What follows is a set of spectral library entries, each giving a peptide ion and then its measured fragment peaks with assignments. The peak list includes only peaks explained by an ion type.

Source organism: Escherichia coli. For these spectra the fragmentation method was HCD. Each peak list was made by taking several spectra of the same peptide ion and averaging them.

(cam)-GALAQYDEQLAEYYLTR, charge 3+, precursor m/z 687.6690
157.14 -> 10 = int AL-CO
158.09 -> 56 = a2
173.09 -> 8 = int AE-CO
175.12 -> 32 = y1
185.13 -> 11 = int AL
186.09 -> 68 = b2
200.10 -> 11 = int AQ
201.09 -> 11 = int AE
217.08 -> 5 = int DE-CO
240.10 -> 15 = int EQ-H2O
245.08 -> 12 = int DE
258.11 -> 7 = int EQ
259.14 -> 6 = y2-NH3
276.17 -> 22 = y2
279.10 -> 12 = int YD
299.17 -> 67 = b3
313.19 -> 12 = int LAQ
389.25 -> 24 = y3
408.14 -> 9 = int YDE
498.27 -> 22 = b5
536.20 -> 8 = int QYDE
552.32 -> 40 = y4
644.31 -> 7 = b6-NH3
661.34 -> 13 = b6
715.38 -> 59 = y5
776.36 -> 13 = b7
826.41 -> 8 = y6-H2O
844.43 -> 59 = y6
915.46 -> 100 = y7
1028.55 -> 29 = y8
1033.46 -> 13 = b9
Probability correct: 99%

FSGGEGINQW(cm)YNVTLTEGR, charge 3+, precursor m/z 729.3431
158.09 -> 13 = y1-NH3
159.09 -> 100 = imm. W
175.12 -> 16 = y1
232.14 -> 13 = y2
235.10 -> 6 = b2
274.12 -> 7 = b3-H2O
292.13 -> 14 = b3
462.23 -> 21 = y4
535.21 -> 8 = b6
575.32 -> 20 = y5
676.37 -> 51 = y6
775.44 -> 20 = y7
872.45 -> 12 = y8-NH3
889.48 -> 32 = y8
1052.54 -> 34 = y9
Probability correct: 99%